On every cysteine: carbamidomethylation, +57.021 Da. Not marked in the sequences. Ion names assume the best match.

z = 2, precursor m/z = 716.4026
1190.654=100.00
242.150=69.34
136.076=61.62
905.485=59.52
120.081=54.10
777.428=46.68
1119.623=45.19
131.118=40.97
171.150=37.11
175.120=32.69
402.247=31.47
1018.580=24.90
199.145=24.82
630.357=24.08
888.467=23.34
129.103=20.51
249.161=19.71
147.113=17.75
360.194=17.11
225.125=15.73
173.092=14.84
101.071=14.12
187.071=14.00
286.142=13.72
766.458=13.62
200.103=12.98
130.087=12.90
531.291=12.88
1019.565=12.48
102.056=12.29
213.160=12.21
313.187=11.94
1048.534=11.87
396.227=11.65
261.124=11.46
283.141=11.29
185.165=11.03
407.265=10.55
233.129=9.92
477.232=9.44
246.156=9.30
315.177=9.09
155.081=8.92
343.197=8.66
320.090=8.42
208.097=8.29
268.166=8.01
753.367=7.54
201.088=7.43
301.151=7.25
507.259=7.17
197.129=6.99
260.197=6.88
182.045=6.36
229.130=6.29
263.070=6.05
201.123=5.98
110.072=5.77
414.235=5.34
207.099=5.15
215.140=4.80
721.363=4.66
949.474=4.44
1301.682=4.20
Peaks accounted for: {"y(1)+ +R": 175.120, "y(2)+ +A": 246.156, "y(4)+ +GV": 402.247, "y(5)+ +E": 531.291, "y(6)+ +V": 630.357, "y(7)+ +F": 777.428, "y(8)+ +Q": 905.485, "y(9)+ +L": 1018.580, "y(10)+ +T": 1119.623, "y(11)+ +A": 1190.654, "b(2)+ +IQ": 242.150, "b(3)+ +A": 313.187, "b(4)+ +T": 414.235, "y(2)-NH3+": 229.130, "y(8)-NH3+": 888.467, "y(12)-NH3+": 1301.682, "b(2)-NH3+": 225.125, "b(4)-H2O+": 396.227, "internal AT-H2O": 155.081, "internal AT": 173.092, "internal EG": 187.071, "internal TL-H2O": 197.129, "internal QA": 200.103, "internal TL": 215.140, "internal QAT-H2O": 283.141, "internal VEG": 286.142, "internal QAT": 301.151, "internal TLQ": 343.197, "imm. Q": 101.071, "imm. E": 102.056, "imm. F": 120.081}
Ranked matches:
* IQATLQFVEGVAR [firm]
Mods: none; Calculated mass: 1430.7882 Da; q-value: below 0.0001; Neutral mass: 1430.791 Da; Order not fixed by the main ion series: I1-Q2, G10-V11

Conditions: The protease here was trypsin. Acquisition instrument: Q Exactive.